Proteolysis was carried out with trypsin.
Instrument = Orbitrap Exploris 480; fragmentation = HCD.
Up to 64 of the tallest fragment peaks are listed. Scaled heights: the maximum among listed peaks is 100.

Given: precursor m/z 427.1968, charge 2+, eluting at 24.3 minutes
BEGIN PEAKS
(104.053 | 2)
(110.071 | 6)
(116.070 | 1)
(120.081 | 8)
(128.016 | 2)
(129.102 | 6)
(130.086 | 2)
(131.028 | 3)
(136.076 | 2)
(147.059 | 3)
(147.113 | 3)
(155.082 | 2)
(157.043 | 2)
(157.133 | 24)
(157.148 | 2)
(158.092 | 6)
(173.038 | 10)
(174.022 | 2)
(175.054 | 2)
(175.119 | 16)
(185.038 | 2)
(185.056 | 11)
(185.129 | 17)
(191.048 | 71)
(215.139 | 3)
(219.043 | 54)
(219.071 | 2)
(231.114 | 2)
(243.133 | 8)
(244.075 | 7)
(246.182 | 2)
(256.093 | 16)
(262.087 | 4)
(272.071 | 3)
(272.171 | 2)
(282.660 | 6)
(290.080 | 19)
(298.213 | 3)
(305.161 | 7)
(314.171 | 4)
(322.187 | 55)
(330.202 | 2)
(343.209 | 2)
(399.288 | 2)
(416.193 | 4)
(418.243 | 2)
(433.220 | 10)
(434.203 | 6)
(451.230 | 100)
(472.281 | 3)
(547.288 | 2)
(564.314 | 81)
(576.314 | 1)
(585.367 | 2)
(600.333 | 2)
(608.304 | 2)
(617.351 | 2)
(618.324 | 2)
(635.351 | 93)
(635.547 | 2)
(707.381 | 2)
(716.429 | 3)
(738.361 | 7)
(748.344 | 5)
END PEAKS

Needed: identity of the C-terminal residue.
Arginine, symbol R.

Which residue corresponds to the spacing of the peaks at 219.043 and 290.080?
Between the peaks lies a gap of 71.037, matching alanine (A), for which the residue mass is 71.037.

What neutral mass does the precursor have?
852.379 Da, where the mass equals 2 times (m/z − 1.00728).

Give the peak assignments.
120.081  immonium F
147.059  internal CA-CO
157.133  internal AI-CO
158.092  y1-NH3
175.054  internal CA
175.119  y1
185.129  internal AI
191.048  a2
215.139  internal IE-CO
219.043  b2
243.133  internal IE
262.087  a3
272.071  b3-H2O
282.660  y4^2
290.080  b3
305.161  y2-NH3
314.171  internal AIE
322.187  y2
433.220  y3-H2O
434.203  y3-NH3
451.230  y3
547.288  y4-NH3
564.314  y4
618.324  y5-NH3
635.351  y5
738.361  y6

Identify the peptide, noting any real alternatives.
DCAIEFR - 0.99

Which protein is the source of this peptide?
LL-diaminopimelate aminotransferase (Amuc_1185, B2URC5), residues 359 to 365.

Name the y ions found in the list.
y1, y2, y3, y4, y5 and y6.

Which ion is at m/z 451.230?
Ion: y3. m/z: 451.230. Corresponds to the last 3 residues (EFR), charge 1+.